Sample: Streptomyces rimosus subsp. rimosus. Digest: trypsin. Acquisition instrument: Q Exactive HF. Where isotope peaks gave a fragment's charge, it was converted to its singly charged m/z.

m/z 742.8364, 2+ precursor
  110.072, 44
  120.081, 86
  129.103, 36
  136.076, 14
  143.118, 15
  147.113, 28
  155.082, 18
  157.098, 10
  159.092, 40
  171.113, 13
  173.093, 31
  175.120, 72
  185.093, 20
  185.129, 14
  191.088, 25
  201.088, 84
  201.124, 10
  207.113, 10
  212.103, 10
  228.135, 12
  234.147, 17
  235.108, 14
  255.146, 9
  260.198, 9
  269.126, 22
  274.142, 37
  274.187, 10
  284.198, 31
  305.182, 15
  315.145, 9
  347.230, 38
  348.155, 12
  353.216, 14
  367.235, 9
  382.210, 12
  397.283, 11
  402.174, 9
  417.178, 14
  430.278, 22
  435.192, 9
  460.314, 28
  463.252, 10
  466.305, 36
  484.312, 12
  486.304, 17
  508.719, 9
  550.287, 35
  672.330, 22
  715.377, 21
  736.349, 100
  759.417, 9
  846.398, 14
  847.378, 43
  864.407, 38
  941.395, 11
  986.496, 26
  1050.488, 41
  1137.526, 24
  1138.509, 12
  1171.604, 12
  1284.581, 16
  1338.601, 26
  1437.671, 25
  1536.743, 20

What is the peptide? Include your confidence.
1. AEFSWQGESGTASK (prob. 0.99)

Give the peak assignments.
m/z 120.08: Imm-F
m/z 129.10: y1-18
m/z 147.11: y1
m/z 159.09: Imm-W
m/z 173.09: a2
m/z 201.09: b2
m/z 207.11: internal-FS-28
m/z 234.15: y2
m/z 235.11: internal-FS
m/z 305.18: y3
m/z 315.15: internal-WQ
m/z 348.16: b3
m/z 417.18: b4-18
m/z 435.19: b4
m/z 463.25: y5
m/z 550.29: y6
m/z 736.35: y8
m/z 846.40: y9-18
m/z 847.38: y9-17
m/z 864.41: y9
m/z 1050.49: y10
m/z 1137.53: y11
m/z 1284.58: y12

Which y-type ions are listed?
y1, y2, y3, y5, y6, y8, y9, y10, y11 and y12.

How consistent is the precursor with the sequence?
The m/z should be 742.8362 in theory, so the error is +0.2 ppm.